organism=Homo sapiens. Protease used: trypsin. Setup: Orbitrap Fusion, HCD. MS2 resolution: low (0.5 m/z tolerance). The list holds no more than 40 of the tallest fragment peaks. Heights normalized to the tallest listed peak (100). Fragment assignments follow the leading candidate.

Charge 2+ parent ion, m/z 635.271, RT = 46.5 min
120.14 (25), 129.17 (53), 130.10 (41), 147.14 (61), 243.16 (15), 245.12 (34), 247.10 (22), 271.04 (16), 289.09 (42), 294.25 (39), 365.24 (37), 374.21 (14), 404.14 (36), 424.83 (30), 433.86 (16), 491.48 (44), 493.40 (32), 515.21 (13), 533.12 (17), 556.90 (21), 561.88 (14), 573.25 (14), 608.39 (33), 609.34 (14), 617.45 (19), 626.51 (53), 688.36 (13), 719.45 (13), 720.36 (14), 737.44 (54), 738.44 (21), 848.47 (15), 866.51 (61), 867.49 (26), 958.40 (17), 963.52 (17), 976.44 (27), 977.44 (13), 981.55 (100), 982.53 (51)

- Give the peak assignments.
  147.14 y1, 294.25 y2, 365.24 y3, 493.40 y4, 608.39 y5, 737.44 y6, 866.51 y7, 433.86 y7++, 981.55 y8, 491.48 y8++, 556.90 y9++, 289.09 b2, 404.14 b3, 533.12 b4, 976.44 b8, 129.17 y1-H2O, 719.45 y6-H2O, 720.36 y6-NH3, 848.47 y7-H2O, 963.52 y8-H2O, 271.04 b2-H2O, 515.21 b4-H2O, 958.40 b8-H2O, 626.51 parent-H2O++, 120.14 immonium F, 609.34 y5 M+1, 738.44 y6 M+1, 867.49 y7 M+1, 977.44 b8 M+1, 982.53 y8 M+1

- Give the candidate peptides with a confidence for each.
  [Formyl]-EMDEEDKAFK [90%]

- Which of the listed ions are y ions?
  y1, y2, y3, y4, y5, y6, y7, y8 and y9.

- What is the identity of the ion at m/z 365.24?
  m/z: 365.24 | Ion: y3 | Description: the last 3 residues (AFK), charge 1+